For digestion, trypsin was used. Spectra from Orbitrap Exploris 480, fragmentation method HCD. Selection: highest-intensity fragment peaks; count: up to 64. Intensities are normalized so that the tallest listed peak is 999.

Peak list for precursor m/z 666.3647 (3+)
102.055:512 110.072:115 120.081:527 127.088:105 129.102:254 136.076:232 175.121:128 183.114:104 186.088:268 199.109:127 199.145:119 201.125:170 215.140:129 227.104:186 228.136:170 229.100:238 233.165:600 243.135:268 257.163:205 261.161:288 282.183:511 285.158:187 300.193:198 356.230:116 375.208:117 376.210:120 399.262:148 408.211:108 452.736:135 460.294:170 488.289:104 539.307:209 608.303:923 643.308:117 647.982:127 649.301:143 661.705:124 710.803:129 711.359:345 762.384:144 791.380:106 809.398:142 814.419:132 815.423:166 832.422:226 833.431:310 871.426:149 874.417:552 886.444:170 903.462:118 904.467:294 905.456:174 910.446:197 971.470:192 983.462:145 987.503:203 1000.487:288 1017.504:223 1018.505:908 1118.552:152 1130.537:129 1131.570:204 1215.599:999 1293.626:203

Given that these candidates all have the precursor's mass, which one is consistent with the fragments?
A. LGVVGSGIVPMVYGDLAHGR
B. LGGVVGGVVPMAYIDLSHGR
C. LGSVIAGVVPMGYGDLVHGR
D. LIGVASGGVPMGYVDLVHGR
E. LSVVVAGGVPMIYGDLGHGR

Candidate E. For the b and y ions, the match counts are 5 for A, 3 for B, 1 for C, 1 for D and 11 for E.

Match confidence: secure, 99%
Assigned peaks: 110.072 is immonium H | 136.076 is immonium Y | 175.121 is y1 | 183.114 is b2-H2O | 186.088 is internal-AGG | 201.125 is b2 | 228.136 is internal-VAG | 282.183 is b3-H2O | 285.158 is internal-VAGG | 300.193 is b3 | 399.262 is b4 | 408.211 is y4-H2O | 539.307 is y5 | 608.303 is y11++ | 711.359 is y7 | 874.417 is y8 | 987.503 is y9 | 1118.552 is y10 | 1215.599 is y11